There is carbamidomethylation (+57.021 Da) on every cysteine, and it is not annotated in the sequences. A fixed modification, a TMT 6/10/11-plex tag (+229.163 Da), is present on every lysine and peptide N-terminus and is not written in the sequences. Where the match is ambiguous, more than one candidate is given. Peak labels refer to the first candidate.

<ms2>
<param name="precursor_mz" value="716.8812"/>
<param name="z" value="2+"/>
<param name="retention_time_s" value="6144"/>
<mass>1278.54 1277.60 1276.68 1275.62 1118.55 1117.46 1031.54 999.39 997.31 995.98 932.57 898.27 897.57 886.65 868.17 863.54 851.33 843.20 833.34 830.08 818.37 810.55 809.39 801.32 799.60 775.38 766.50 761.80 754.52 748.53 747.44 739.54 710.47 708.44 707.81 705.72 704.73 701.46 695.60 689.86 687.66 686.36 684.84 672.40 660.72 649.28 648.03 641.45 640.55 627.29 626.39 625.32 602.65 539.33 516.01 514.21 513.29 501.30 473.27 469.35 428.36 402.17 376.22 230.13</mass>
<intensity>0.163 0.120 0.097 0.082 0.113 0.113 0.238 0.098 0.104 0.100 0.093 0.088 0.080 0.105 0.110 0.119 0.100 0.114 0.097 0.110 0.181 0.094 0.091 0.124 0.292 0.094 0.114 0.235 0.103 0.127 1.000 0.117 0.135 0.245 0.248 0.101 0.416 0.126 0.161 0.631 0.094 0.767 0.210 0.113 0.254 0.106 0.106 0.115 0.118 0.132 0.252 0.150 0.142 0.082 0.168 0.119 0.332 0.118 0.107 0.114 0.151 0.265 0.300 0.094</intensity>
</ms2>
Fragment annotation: {"376.22": "y1", "402.17": "b2", "473.27": "a3", "501.30": "b3", "539.33": "y2", "686.36": "y3", "707.81": "p-H2O++", "747.44": "b5", "748.53": "b5 isotope", "801.32": "y4", "932.57": "y5", "1031.54": "y6"}
Sequence: GDVMDFYK (prob. 99%)
Calculated monoisotopic mass: 1431.7474 Da; Protein: Glucocorticoid receptor (NR3C1, P04150); Stretches of unproven order: G1-D2

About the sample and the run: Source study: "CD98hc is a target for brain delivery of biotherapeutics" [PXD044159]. Organism: Homo sapiens. Proteins were subjected to digestion with trypsin. Data were collected with CID fragmentation on Orbitrap Fusion. Fragment m/z values are accurate only to about 0.5.